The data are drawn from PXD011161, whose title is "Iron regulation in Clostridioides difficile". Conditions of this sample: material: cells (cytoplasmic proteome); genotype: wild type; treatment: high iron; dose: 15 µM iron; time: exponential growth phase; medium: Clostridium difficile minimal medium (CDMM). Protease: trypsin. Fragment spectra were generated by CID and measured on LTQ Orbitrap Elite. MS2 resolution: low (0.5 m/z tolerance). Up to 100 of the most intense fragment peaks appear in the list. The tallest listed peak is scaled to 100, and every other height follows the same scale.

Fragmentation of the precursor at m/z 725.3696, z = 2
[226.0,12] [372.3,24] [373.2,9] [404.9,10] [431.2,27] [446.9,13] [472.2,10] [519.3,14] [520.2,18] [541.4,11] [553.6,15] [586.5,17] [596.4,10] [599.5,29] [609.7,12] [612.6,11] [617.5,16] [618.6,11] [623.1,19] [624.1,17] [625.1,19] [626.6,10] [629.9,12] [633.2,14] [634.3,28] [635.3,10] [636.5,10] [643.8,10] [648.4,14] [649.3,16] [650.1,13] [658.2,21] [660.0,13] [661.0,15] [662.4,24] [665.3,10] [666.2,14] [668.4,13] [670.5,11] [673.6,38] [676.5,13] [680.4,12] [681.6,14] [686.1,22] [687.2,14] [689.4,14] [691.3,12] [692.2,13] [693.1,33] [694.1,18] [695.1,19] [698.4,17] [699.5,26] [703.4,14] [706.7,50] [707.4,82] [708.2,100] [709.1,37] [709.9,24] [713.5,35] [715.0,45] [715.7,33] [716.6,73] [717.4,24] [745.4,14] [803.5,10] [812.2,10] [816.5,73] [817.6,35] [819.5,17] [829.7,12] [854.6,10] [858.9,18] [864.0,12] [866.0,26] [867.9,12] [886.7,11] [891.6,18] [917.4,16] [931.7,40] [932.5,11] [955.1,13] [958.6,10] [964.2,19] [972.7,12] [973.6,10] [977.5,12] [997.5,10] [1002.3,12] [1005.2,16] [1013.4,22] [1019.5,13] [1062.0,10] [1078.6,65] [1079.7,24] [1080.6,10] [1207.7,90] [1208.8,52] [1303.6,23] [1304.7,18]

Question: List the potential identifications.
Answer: {"NKEFDANSINAVK": 0.99}

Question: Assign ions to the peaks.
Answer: 226.0 [b2-17]; 372.3 [b3]; 431.2 [y4]; 519.3 [b4]; 634.3 [b5]; 635.3 [b5 M+1]; 668.4 [y12(2+)]; 716.6 [p-18(2+)]; 745.4 [y7]; 816.5 [y8]; 817.6 [y8 M+1]; 819.5 [b7]; 931.7 [y9]; 932.5 [y9 M+1]; 1019.5 [b9]; 1078.6 [y10]; 1079.7 [y10 M+1]; 1207.7 [y11]; 1208.8 [y11 M+1]; 1303.6 [b12]; 1304.7 [b12 M+1]

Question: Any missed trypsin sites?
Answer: n = 1; after K2.

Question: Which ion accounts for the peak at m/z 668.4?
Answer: The signal at m/z 668.4 is annotated y12(2+): the last 12 residues (KEFDANSINAVK), charge 2+.